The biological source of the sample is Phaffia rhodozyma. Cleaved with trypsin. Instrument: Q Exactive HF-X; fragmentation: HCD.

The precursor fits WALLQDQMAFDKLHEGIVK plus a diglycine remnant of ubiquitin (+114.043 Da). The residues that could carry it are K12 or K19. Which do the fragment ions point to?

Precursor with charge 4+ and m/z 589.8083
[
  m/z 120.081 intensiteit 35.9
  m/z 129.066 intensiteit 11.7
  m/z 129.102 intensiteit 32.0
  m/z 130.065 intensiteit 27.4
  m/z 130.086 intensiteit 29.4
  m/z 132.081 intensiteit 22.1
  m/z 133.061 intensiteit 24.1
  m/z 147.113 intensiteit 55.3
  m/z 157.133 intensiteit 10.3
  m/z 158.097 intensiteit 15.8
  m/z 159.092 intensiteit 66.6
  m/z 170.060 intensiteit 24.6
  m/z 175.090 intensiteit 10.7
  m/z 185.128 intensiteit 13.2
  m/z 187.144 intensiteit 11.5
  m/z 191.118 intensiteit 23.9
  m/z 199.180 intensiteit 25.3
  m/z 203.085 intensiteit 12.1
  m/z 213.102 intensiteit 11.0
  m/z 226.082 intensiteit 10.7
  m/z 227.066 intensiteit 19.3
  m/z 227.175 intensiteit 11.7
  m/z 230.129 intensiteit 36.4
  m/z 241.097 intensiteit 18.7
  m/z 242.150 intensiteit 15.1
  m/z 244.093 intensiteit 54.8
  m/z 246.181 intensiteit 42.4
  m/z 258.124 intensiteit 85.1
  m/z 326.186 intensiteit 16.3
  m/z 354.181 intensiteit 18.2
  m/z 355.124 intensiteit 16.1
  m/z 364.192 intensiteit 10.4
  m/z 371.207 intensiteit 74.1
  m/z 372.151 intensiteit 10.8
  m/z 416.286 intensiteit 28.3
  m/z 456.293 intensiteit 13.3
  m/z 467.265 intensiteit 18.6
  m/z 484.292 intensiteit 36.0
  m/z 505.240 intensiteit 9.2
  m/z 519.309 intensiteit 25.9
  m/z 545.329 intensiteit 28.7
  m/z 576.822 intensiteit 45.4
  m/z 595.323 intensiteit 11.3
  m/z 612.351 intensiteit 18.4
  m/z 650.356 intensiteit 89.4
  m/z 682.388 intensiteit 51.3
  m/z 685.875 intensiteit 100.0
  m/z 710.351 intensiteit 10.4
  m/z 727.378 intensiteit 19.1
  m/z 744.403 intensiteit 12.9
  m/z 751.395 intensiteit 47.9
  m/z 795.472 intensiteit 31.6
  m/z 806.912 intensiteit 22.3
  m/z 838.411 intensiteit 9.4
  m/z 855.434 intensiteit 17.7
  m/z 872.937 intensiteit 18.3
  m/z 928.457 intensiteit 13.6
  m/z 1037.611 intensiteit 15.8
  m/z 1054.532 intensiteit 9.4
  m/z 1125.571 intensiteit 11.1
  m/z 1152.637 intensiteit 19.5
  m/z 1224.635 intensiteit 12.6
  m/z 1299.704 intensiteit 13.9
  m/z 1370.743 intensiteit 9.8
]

K12 bears the modification, and the peptide is WALLQDQMAFDK[+114.0429]LHEGIVK. y1 at 147.113, y2 at 246.181 and y6 at 682.388: consistent with K12, not with K19.

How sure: very strong
Ion assignments: imm(F) (120.081) | y1-H2O (129.102) | y1-NH3 (130.086) | y1 (147.113) | internal AL-CO (157.133) | imm(W) (159.092) | internal MA-CO (175.090) | internal AL (185.128) | internal LL-CO (199.180) | internal MA (203.085) | internal LL (227.175) | a2 (230.129) | internal LQ (242.150) | internal QD (244.093) | y2 (246.181) | b2 (258.124) | b3 (371.207) | internal QDQ (372.151) | y4 (416.286) | a4 (456.293) | b4 (484.292) | internal FDK[+114.0429] (505.240) | y8 2+ (519.309) | y5 (545.329) | y9 2+ (576.822) | b5-NH3 (595.323) | b5 (612.351) | y10 2+ (650.356) | y6 (682.388) | y11 2+ (685.875) | b6-NH3 (710.351) | b6 (727.378) | y12 2+ (751.395) | y7 (795.472) | y13-NH3 2+ (806.912) | b7-NH3 (838.411) | b7 (855.434) | y14 2+ (872.937) | y15-NH3 2+ (928.457) | y8 (1037.611) | y9 (1152.637) | y10 (1299.704) | y11 (1370.743)